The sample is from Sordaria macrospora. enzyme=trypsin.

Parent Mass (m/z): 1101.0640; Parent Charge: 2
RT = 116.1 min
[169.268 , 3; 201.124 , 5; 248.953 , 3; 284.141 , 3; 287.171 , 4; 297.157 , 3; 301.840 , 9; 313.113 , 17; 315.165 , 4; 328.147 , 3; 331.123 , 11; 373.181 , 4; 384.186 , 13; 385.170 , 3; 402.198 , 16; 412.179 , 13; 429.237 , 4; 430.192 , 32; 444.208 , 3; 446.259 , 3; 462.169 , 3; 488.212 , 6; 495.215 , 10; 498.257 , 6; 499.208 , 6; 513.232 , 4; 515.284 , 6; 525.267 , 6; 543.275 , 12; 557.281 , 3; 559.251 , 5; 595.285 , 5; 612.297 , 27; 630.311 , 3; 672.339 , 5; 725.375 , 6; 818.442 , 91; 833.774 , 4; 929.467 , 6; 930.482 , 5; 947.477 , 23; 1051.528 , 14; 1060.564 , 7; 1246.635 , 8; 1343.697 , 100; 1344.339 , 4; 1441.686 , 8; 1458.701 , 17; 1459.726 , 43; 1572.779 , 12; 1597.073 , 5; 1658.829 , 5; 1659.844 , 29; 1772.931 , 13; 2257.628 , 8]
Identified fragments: 446.259 [y(4)], 818.442 [y(7)], 947.477 [y(8)], 1060.564 [y(9)], 1246.635 [y(10)], 1343.697 [y(11)], 1458.701 [y(12)], 1658.829 [y(14)], 331.123 [b(4)], 430.192 [b(5)], 543.275 [b(6)], 630.311 [b(7)], 429.237 [y(4)-NH3], 929.467 [y(8)-H2O], 1441.686 [y(12)-NH3], 313.113 [b(4)-H2O], 412.179 [b(5)-H2O], 525.267 [b(6)-H2O], 612.297 [b(7)-H2O], 725.375 [b(8)-H2O], 402.198 [a(5)], 515.284 [a(6)], 201.124 [internal LS], 284.141 [internal PW], 315.165 [internal GTGV], 488.212 [internal PFQD], 559.251 [internal PFQDA]
ID: DGTGVLSIDPWLEPFQDALK (0.99)
Mods: none; Calculated mass: 2200.1052 Da; Explained intensity: 66%; Bond coverage: 11 of 19; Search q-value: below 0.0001